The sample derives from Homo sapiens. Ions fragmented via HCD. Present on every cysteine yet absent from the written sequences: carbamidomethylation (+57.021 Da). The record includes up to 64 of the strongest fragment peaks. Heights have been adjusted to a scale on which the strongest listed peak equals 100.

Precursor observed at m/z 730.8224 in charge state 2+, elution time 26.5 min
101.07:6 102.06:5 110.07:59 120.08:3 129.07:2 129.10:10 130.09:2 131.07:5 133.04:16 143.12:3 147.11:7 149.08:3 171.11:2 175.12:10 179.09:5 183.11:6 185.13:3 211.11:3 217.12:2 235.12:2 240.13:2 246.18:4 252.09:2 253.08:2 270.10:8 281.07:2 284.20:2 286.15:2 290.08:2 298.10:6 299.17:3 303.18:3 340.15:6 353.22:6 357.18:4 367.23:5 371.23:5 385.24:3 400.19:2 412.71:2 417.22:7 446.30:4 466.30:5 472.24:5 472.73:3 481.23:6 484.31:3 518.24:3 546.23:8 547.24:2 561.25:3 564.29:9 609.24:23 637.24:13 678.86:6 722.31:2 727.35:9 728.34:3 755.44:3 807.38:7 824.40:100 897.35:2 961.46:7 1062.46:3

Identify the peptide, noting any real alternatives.
(pyro)-QVECHPYFNQR - high, 99%

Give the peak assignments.
824.40 y_6
110.07 imm. H
609.24 a_5
133.04 imm. C(cam)
637.24 b_5
175.12 y_1
564.29 y_4
727.35 y_5
270.10 internal CH-CO
961.46 y_7
417.22 y_3
807.38 y_6-NH3
340.15 b_3
183.11 a_2
298.10 internal CH
481.23 y_7^2+
101.07 imm. Q
102.06 imm. E
303.18 y_2
120.08 imm. F
561.25 y_8^2+
211.11 b_2
286.15 y_2-NH3
897.35 b_7
412.71 y_6^2+
400.19 y_3-NH3
722.31 parent-NH3^2+
290.08 internal EC
235.12 internal HP